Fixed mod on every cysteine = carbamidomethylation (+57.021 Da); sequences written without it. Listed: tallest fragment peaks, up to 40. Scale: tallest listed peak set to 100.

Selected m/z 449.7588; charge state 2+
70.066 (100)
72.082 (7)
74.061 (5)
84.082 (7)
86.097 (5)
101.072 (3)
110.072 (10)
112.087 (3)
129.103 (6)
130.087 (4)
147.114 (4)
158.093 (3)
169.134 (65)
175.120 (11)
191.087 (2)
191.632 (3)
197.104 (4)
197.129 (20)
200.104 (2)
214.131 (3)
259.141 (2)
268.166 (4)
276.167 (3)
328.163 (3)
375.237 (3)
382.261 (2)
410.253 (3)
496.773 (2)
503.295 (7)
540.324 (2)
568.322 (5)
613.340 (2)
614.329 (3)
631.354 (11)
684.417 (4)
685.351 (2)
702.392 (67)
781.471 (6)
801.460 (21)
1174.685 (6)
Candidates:
1. PVAQQVTR | 0.99
Chemical formula: C38H67N13O12
Theoretical neutral mass: 897.5032 Da
Precursor error: -0.2 ppm
Bond coverage: 7 of 7
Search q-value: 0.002
From protein: Coproporphyrinogen III oxidase (hemY1, A0ABY3YW87)
Stretches of unproven order: none
Ion assignments: imm. P 70.066, imm. V 72.082, imm. T 74.061, imm. Q 101.072, imm. R-NH3 112.087, y1-NH3 158.093, a2 169.134, y1 175.120, b2 197.129, AQ internal 200.104, y2-NH3 259.141, b3 268.166, y2 276.167, AQQ internal 328.163, y3 375.237, y4 503.295, y5-H2O 613.340, y5-NH3 614.329, y5 631.354, y6 702.392, y7 801.460

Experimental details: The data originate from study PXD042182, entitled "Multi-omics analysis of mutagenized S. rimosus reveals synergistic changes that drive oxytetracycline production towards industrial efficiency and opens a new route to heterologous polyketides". The sample analysed here came from Streptomyces rimosus subsp. rimosus. Sample conditions: material: cells. Enzyme used for proteolysis: trypsin. The instrument was Q Exactive HF. The software merged each recognised isotope cluster into one peak at charge 1.